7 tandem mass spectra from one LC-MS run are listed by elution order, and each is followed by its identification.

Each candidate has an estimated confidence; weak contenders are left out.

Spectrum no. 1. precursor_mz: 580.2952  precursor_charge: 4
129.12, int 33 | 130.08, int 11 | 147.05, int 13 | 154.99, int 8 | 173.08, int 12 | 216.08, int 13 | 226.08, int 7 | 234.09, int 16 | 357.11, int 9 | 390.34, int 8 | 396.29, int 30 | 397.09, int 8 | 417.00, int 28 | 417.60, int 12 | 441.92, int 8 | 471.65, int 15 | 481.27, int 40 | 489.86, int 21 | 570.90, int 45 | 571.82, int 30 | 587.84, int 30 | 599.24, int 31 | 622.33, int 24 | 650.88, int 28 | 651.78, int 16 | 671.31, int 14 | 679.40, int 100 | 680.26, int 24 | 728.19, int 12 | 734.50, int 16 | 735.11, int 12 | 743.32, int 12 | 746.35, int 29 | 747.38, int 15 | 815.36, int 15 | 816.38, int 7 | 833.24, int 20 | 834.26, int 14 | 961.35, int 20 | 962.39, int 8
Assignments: y1+ +K (147.05) | y2+ +S (234.09) | y11+ (961.35) | y14++ +GPQ (622.33) | y15++ +G (650.88) | y17++ +QG (743.32) | b3+ +SIR (357.11) | b5+ +LE (599.24) | b6+ +F (746.35) | b7+ +S (833.24) | b7++ (417.60) | y1-H2O+ (129.12) | y2-H2O+ (216.08) | b7-H2O+ (815.36) | a2+ (173.08) | b8++ or y11++ (481.27) | y16++ or b13++ (679.40) | b6+ isotope (747.38) | y11+ isotope (962.39)
Leading candidate: SIRLEFSQGGGPQGGGRGGSAQSK
Chance of being right: 90%
Error: -0.3 ppm | Matched intensity: 55% | Measured neutral mass: 2317.152 Da

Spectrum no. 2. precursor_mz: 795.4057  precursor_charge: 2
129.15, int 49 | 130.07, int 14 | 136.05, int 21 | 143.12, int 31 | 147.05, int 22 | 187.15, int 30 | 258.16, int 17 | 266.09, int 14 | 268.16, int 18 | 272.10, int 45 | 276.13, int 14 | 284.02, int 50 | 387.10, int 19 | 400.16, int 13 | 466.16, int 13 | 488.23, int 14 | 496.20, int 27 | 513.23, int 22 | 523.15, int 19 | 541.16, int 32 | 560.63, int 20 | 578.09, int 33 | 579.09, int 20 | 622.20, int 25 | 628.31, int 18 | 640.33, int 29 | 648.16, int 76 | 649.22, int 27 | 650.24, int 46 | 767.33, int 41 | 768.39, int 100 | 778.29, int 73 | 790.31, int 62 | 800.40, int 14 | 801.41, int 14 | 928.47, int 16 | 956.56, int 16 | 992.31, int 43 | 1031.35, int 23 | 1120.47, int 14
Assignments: y1+ +K (147.05) | y5+ (578.09) | y7+ +PD (790.31) | y9+ +KL (1031.35) | b5+ (488.23) | b8+ +AKL (800.40) | y1-H2O+ (129.15) | b3-H2O+ (268.16) | b6-H2O+ (541.16) | a3+ (258.16)
Leading candidate: ATISDAKLPDTDNTK
Chance of being right: 90%
Error: +1.5 ppm | Matched intensity: 24% | Measured neutral mass: 1588.797 Da

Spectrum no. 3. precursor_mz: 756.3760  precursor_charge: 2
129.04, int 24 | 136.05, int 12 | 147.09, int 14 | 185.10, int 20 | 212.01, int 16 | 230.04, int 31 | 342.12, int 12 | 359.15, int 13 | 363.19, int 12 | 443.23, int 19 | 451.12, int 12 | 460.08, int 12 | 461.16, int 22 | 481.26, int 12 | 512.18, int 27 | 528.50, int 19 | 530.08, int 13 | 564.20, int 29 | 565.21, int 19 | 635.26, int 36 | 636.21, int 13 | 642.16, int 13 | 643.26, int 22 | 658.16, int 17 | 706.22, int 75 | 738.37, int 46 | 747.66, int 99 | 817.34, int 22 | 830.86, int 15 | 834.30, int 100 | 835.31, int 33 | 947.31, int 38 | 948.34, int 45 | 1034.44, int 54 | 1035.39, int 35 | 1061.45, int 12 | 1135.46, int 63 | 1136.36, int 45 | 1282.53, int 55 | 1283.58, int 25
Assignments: y3+ +TSR (363.19) | y5+ +SN (564.20) | y6+ +A (635.26) | y7+ +A (706.22) | y8+ +Q (834.30) | y9+ +I (947.31) | y10+ +S (1034.44) | y11+ +T (1135.46) | y12+ +F (1282.53) | b2+ +QT (230.04) | b9+ (948.34) | y8-NH3+ (817.34) | b2-H2O+ (212.01) | b3-H2O+ (359.15) | b4-NH3+ (461.16) | b4-H2O+ or y4-NH3+ (460.08) | prec-H2O++ (747.66) | y6+ isotope (636.21) | y8+ isotope (835.31) | y11+ isotope (1136.36) | y12+ isotope (1283.58)
Leading candidate: QTFTSIQAASNTSR
Chance of being right: 99%
Error: -0.1 ppm | Matched intensity: 70% | Measured neutral mass: 1510.737 Da

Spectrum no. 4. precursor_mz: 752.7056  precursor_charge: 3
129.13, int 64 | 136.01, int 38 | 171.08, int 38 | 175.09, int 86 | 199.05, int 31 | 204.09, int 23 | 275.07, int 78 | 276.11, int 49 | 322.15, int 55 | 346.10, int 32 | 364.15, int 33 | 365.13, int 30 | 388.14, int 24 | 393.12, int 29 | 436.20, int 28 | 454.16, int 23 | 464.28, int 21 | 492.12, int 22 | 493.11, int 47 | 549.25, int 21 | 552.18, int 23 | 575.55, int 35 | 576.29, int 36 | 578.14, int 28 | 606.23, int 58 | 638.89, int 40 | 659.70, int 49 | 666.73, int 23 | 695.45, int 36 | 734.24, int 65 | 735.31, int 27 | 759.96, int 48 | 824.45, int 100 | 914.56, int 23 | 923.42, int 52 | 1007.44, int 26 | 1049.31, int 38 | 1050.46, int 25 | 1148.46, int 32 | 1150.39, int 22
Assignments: y4+ (493.11) | y9++ (454.16) | y10+ +T (1007.44) | b11+ (1150.39) | b11++ (575.55) | y1-H2O+ (129.13) | b5-NH3+ (578.14) | b13-H2O++ (666.73)
Leading candidate: DADRHVGDLGNVTAEGGVAQFK
Chance of being right: 90%
Error: +0.8 ppm | Matched intensity: 17% | Measured neutral mass: 2255.095 Da

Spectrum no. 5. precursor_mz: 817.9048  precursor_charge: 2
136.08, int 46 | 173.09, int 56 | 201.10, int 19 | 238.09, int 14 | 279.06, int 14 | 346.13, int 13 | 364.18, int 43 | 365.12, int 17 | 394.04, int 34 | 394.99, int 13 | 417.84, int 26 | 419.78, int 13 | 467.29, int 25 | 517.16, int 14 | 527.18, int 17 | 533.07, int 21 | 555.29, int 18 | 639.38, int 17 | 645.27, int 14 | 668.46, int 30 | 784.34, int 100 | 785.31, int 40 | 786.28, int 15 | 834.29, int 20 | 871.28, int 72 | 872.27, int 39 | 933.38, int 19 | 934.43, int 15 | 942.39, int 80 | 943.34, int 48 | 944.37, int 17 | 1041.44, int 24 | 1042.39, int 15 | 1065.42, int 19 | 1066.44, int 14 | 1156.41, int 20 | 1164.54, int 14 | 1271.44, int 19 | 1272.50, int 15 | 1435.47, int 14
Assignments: y5+ (517.16) | y8+ +PGL (784.34) | y9+ +S (871.28) | y10+ +A (942.39) | y11+ +V (1041.44) | y12+ +D (1156.41) | y13+ +D (1271.44) | b2+ +SI (201.10) | b3+ +Y (364.18) | b3-H2O+ (346.13) | a2+ (173.09) | immonium Y (136.08) | y8+ isotope (785.31) | y9+ isotope (872.27) | y10+ isotope (943.34) | y11+ isotope (1042.39) | y13+ isotope (1272.50)
Leading candidate: SIYDDVASPGLGSTPR
Chance of being right: 99%
Error: +0.2 ppm | Matched intensity: 61% | Measured neutral mass: 1633.795 Da

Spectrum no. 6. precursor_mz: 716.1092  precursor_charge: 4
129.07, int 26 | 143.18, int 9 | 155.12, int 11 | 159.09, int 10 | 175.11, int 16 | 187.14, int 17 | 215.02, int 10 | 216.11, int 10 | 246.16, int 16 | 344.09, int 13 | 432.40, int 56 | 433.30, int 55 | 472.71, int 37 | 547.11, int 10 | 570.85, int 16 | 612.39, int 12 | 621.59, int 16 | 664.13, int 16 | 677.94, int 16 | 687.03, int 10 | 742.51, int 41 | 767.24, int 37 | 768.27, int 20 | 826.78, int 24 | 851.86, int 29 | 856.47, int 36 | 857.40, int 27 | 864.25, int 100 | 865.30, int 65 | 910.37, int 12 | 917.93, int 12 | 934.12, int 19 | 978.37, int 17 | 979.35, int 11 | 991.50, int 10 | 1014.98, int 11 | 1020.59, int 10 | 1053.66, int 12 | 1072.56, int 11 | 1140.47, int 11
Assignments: y1+ +R (175.11) | y3+ +AW (432.40) | y4+ +D (547.11) | y6+ +GY (767.24) | y7+ +P (864.25) | y8+ +N (978.37) | b10+ (1140.47) | b10++ (570.85) | b11++ +T (621.59) | b12++ +I (677.94) | b13++ +E (742.51) | b15++ +ID (856.47) | y2-NH3+ (344.09) | a2+ (215.02) | immonium W (159.09) | y6+ isotope (768.27) | y7+ isotope (865.30) | y8+ isotope (979.35)
Leading candidate: KNIMEKEPAVTIEIDATNPGYDAWR
Chance of being right: 90%
Error: +0.4 ppm | Matched intensity: 56% | Measured neutral mass: 2860.408 Da

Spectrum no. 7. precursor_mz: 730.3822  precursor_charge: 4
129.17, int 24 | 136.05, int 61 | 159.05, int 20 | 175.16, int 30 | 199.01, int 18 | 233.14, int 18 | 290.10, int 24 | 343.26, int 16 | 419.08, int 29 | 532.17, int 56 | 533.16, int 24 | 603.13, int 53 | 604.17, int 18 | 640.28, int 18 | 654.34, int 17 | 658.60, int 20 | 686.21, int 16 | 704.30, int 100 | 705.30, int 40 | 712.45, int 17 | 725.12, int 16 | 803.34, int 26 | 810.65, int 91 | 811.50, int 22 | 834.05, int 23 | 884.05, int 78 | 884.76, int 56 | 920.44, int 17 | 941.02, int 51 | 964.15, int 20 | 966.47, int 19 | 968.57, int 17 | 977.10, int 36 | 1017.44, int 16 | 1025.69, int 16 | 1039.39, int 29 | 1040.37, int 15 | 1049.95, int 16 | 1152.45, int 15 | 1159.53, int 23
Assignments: y1+ +R (175.16) | y2+ +D (290.10) | y3+ +E (419.08) | y4+ +I (532.17) | y5+ +A (603.13) | y6+ +T (704.30) | y7+ +V (803.34) | y8+ +Y (966.47) | y14++ (810.65) | y15++ +F (884.05) | y18++ +GLI (1025.69) | b9+ (1039.39) | b10+ +I (1152.45) | b16++ (920.44) | b17++ +L (977.10) | y6-H2O+ (686.21) | b5-NH3+ (640.28) | b22+++ or b14++ (834.05) | b18-NH3++ or b18-H2O++ (1049.95) | immonium Y (136.05) | immonium W (159.05) | y4+ isotope (533.16) | y5+ isotope (604.17) | y6+ isotope (705.30) | b9+ isotope (1040.37)
Leading candidate: DKWLNPDGLIFPDRATLYVTAIEDR
Chance of being right: 98%
Error: +0.8 ppm | Matched intensity: 71% | Measured neutral mass: 2917.500 Da

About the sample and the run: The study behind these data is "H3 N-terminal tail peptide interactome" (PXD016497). The sample comes from Xenopus laevis. Sample details: material: egg extract; extract: biotinylated H3.3 N-terminal tail peptide pull-down, streptavidin beads. Proteolytic enzyme: trypsin. Instrument: Orbitrap Fusion (fragmentation by HCD). MS2 resolution: low (0.5 m/z tolerance).